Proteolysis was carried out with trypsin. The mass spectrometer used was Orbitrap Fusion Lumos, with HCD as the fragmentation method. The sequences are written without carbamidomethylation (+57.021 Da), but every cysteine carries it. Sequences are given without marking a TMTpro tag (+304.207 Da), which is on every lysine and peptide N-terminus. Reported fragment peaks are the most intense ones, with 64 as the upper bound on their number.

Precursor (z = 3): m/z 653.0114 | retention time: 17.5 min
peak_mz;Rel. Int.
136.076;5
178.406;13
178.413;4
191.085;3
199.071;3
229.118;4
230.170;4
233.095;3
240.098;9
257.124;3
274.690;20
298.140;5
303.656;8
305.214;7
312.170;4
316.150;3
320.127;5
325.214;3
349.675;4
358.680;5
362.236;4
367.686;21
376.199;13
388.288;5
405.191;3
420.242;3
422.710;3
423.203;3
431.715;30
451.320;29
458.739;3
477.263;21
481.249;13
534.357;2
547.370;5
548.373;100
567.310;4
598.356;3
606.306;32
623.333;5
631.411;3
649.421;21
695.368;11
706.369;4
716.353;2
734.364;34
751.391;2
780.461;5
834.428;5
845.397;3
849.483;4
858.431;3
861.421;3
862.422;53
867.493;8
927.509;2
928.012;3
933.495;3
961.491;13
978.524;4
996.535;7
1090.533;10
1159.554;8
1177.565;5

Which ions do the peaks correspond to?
{"y1": 451.320, "y2": 548.373, "y2++": 274.690, "y3": 649.421, "y3++": 325.214, "y4": 780.461, "y5": 867.493, "y6": 996.535, "b1": 362.236, "b2": 477.263, "b3": 606.306, "b4": 734.364, "b5": 862.422, "b6": 961.491, "b7": 1090.533, "b8": 1177.565, "y3-H2O": 631.411, "y5-H2O": 849.483, "y6-H2O": 978.524, "b4-H2O": 716.353, "b5-NH3": 845.397, "b8-H2O": 1159.554, "a4": 706.369, "a5": 834.428, "a6": 933.495, "int. VE": 229.118, "int. MT": 233.095, "int. QQ": 257.124, "int. VES-H2O": 298.140, "int. VES": 316.150, "int. SMT": 320.127, "intact tag": 305.214}

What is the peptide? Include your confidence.
GDEQQVESMTPK (prob. 99%)

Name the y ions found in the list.
y1, y2, y3, y4, y5 and y6.

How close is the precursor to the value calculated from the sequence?
The deviation from the calculated m/z of 653.0113 is +0.2 ppm.